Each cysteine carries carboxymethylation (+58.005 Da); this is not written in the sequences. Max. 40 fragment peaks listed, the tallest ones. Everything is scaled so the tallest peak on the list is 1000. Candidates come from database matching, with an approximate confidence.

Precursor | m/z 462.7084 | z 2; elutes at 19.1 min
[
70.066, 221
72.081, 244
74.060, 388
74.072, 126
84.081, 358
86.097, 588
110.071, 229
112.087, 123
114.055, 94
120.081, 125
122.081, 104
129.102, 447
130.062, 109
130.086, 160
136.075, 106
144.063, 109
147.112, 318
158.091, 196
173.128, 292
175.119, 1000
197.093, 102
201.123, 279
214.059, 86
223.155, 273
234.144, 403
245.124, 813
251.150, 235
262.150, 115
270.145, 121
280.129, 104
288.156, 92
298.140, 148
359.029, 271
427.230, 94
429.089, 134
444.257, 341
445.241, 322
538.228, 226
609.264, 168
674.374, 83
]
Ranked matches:
- [+42.0106]-ATTATCTR [99%]
Modified residues: acetylation on the N-terminus
Mass error: +0.4 ppm
Explained intensity: 26%
Cleavages seen: 4 of 7
Measured neutral mass: 923.402 Da
Interpreted peaks:
74.060 → T immonium
112.087 → R-NH3 immonium
114.055 → b_1
158.091 → y_1-NH3
175.119 → y_1
197.093 → b_2-H2O
288.156 → a_3
298.140 → b_3-H2O
538.228 → y_4
609.264 → y_5

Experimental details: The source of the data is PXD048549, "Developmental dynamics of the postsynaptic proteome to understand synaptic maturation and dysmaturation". Species listed for the study: Callithrix jacchus and Mus musculus. Postsynaptic density purified by differential and sucrose gradient centrifugation; reduction, carboxymethylation, desalting, trypsin digestion; nano-LC C18 250 min gradient on Q Exactive HF-X, positive mode, top-10 data-dependent acquisition, label-free quantification. Experimental condition: health: normal; time: adult; extract: postsynaptic density fraction. Enzyme: trypsin. For these measurements the instrument was Q Exactive HF-X and fragmentation was done by HCD.